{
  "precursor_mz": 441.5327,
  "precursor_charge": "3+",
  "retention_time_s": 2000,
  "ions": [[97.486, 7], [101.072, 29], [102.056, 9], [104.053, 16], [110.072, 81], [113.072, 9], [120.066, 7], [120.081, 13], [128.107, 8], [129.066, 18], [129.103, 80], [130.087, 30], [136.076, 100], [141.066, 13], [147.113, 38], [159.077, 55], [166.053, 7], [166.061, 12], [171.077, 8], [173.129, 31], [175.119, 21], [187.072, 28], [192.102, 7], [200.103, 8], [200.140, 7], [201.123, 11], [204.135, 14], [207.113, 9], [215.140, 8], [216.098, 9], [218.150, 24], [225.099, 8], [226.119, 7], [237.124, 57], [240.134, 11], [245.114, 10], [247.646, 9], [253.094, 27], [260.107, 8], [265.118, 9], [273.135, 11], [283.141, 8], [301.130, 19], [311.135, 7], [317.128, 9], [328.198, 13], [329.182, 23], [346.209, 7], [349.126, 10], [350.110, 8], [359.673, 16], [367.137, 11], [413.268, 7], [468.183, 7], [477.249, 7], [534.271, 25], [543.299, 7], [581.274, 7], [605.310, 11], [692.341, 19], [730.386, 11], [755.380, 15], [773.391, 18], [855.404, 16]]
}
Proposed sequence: TNDHYSAGMQAK - 0.99
Calculated monoisotopic mass: 1321.5721 Da; Error: +3.1 ppm; Matched intensity: 50%; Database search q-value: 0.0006
Marked peaks: 136.076 -> immonium Y; 110.072 -> immonium H; 129.103 -> y1-H2O+; 147.113 -> y1+; 130.087 -> y1-NH3+; 101.072 -> immonium Q; 534.271 -> y5+; 218.150 -> y2+; 329.182 -> y3-NH3+; 692.341 -> y7+; 855.404 -> y8+; 104.053 -> immonium M; 328.198 -> y3-H2O+; 201.123 -> y2-NH3+; 367.137 -> int. NDH; 605.310 -> y6+; 216.098 -> b2+; 317.128 -> int. GMQ; 260.107 -> int. AGM; 346.209 -> y3+; 477.249 -> y4+; 468.183 -> b4+; 200.140 -> y2-H2O+

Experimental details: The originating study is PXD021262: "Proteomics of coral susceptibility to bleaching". Sample conditions: organism: Montipora capitata; material: coral tissue and skeletal matrix. Protease used: trypsin. Spectra were recorded on Q Exactive using HCD fragmentation.